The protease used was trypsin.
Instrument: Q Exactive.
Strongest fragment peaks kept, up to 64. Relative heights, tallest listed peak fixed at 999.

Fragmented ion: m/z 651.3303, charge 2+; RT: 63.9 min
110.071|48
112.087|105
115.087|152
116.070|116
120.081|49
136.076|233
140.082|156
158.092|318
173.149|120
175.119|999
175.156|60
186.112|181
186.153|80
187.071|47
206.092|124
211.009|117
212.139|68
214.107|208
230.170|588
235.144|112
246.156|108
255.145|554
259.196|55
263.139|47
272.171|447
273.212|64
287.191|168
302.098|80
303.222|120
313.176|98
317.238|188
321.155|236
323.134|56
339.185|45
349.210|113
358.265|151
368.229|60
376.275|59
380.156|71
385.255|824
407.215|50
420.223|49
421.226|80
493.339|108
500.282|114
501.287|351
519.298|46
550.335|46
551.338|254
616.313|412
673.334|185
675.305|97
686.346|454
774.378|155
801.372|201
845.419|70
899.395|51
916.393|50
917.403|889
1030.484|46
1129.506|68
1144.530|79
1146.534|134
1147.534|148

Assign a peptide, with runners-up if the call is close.
* (+229.16)-GVDDGEDIPR | high

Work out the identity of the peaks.
- 175.119: y_1
- 917.403: b_7
- 385.255: y_3
- 230.170: whole tag
- 255.145: y_2-17
- 686.346: y_6
- 272.171: y_2
- 616.313: b_4
- 501.287: b_3
- 158.092: y_1-17
- 801.372: y_7
- 673.334: b_5
- 287.191: b_1
- 358.265: a_2
- 500.282: y_4
- 112.087: imm(R-17)
- 302.098: internal DGE
- 368.229: y_3-17
- 259.196: a_1
- 899.395: b_7-18
- 916.393: y_8
- 187.071: internal GE
- 1030.484: b_8

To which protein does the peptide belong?
IQ motif and SEC7 domain-containing protein 1 (IQSEC1, Q6DN90), residues 688 to 697.